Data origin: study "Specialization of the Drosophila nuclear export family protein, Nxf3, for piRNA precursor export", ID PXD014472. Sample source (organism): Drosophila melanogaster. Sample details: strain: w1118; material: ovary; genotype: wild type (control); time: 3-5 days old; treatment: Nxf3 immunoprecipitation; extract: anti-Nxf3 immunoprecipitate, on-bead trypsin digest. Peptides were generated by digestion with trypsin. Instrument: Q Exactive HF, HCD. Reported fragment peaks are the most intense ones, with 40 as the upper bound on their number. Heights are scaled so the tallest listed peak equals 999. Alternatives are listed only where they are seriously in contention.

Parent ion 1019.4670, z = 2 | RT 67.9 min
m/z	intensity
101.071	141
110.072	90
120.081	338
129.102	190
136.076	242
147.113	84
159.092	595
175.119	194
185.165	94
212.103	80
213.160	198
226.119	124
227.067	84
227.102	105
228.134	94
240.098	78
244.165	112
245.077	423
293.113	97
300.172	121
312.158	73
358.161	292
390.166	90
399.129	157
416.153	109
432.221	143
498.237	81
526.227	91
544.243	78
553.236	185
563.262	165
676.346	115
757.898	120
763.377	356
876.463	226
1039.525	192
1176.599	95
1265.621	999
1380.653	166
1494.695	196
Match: EDLWNDPEYLSLMQER, secure, 99%
Formula: C89H132N22O31S; Precursor mass error: +2.2 ppm; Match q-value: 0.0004; Taxon: Drosophila melanogaster; Stretches of unproven order: E1-D2, P7-E8, Q14-E15
Fragment ions: 101.071: imm Q, 136.076: imm Y, 159.092: imm W, 175.119: y1, 227.067: b2-H2O, 227.102: int PE, 245.077: b2, 293.113: int EY, 300.172: int LW, 358.161: b3, 390.166: int PEY, 432.221: y3, 526.227: b4-H2O, 544.243: b4, 563.262: y4, 676.346: y5, 763.377: y6, 876.463: y7, 1039.525: y8, 1265.621: y10, 1380.653: y11, 1494.695: y12